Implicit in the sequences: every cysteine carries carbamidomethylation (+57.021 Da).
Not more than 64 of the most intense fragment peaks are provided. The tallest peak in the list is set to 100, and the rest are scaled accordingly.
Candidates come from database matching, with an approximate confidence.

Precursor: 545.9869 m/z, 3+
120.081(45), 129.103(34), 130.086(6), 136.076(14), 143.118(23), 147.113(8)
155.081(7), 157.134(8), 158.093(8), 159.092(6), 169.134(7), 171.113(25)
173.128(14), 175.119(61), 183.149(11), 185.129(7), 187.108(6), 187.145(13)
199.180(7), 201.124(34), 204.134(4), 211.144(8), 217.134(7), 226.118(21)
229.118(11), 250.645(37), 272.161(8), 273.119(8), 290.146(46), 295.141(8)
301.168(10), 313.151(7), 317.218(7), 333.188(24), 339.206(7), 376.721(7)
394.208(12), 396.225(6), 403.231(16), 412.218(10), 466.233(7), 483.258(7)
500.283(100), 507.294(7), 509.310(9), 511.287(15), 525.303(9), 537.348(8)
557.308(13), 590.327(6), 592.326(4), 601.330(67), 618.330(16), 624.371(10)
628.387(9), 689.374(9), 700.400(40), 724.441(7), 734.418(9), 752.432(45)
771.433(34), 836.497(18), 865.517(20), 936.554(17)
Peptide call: LPQSVVAGIAVTPLDR (0.99)
Mods: none
Elemental formula: C73H126N20O22
Calculated mass: 1634.9356 Da
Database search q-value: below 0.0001
Order taken from the database: L1-P2, S4-V5, A7-G8
Labelled peaks: {"VA-CO internal": 143.118, "IA-CO internal": 157.134, "y1-NH3": 158.093, "VA internal": 171.113, "VT-CO internal": 173.128, "y1": 175.119, "a2": 183.149, "IA internal": 185.129, "SV internal": 187.108, "VT internal": 201.124, "b2": 211.144, "PQ internal": 226.118, "LD internal": 229.118, "y4++": 250.645, "AVT internal": 272.161, "y2-NH3": 273.119, "y2": 290.146, "PQS-H2O internal": 295.141, "y5++": 301.168, "PQS internal": 313.151, "b3": 339.206, "y3": 403.231, "PQSV internal": 412.218, "y4-NH3": 483.258, "y4": 500.283, "b5-H2O": 507.294, "PQSVV internal": 511.287, "b5": 525.303, "y5": 601.330, "b6": 624.371, "y6": 700.400, "a8": 724.441, "b8-H2O": 734.418, "b8": 752.432, "y7": 771.433, "b9": 865.517, "b10": 936.554}

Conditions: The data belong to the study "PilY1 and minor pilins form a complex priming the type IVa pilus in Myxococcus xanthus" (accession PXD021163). The sample material stems from Myxococcus xanthus DK 1622. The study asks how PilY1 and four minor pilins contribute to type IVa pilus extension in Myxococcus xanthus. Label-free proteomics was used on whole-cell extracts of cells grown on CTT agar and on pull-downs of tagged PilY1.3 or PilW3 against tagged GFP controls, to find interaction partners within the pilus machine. Protein cleavage by trypsin. What were the spectra measured on? Q Exactive.